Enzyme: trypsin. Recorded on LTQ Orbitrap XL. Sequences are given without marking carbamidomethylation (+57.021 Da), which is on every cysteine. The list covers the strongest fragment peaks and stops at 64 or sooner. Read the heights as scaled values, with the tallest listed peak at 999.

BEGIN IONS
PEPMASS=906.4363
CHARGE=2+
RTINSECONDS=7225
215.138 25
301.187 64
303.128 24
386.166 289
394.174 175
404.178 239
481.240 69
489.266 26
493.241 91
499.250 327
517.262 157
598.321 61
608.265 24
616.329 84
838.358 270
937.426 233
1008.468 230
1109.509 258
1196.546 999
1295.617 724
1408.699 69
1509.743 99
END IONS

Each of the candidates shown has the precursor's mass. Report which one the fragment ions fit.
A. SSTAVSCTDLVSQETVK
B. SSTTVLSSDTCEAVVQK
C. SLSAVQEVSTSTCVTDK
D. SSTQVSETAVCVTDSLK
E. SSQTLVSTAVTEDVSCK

E. b and y ions matched: 0 for A, 0 for B, 0 for C, 2 for D and 15 for E.

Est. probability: 99%
Interpreted peaks:
ion	m/z
int TL	215.138
b3	303.128
b4-H2O	386.166
y3	394.174
b4	404.178
a5	489.266
y4	493.241
b5-H2O	499.250
b5	517.262
b6-H2O	598.321
y5	608.265
b6	616.329
y7	838.358
y8	937.426
y9	1008.468
y10	1109.509
y11	1196.546
y12	1295.617
y13	1408.699
y14	1509.743